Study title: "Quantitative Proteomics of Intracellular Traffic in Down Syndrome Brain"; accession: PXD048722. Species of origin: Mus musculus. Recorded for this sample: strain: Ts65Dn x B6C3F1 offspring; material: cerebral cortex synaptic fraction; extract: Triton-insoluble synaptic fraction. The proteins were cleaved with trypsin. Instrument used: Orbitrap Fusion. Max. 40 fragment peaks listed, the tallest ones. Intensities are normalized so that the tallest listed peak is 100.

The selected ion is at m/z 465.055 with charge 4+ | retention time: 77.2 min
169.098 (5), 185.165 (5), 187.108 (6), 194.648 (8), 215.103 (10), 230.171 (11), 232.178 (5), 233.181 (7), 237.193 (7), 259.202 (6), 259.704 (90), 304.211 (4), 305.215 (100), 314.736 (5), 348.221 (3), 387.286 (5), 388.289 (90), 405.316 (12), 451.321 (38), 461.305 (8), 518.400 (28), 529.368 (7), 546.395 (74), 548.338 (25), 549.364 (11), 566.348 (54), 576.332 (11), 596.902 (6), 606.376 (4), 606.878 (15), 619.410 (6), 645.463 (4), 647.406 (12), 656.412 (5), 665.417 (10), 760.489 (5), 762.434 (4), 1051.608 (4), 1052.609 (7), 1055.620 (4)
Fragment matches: internal-VD-CO at 187.108, internal-VD at 215.103, cleaved tag at 305.215, a(1) at 405.316, y(1) at 451.321, a(2) at 518.400, b(2)-NH3 at 529.368, b(2) at 546.395, y(2)-H2O at 548.338, y(4)++ at 549.364, y(2) at 566.348, b(5)++ at 596.902, y(5)++ at 606.878, b(3) at 645.463, y(3)-H2O at 647.406, y(6)++ at 656.412, y(3) at 665.417, b(4) at 760.489, internal-DK(tmtpro)VD at 762.434
Hits:
1. K(tmtpro)LVDK(tmtpro)VDK(tmtpro) (highly likely, 90%)
2. (tmtpro)-KLVDK(tmtpro)VDK(tmtpro) (less likely, 5%)
The peaks do not settle the modification site.
Elemental formula: C66[13C]21H152N14[15N]6O22
Share of listed intensity explained: 59%
Bond coverage: 6 of 7
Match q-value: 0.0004
Protein match: Protein kinase C and casein kinase substrate in neurons protein 1 (Pacsin1, Q61644)
Location: 187-194
Organism: Mus musculus
Residues the ladder does not order: K1-L2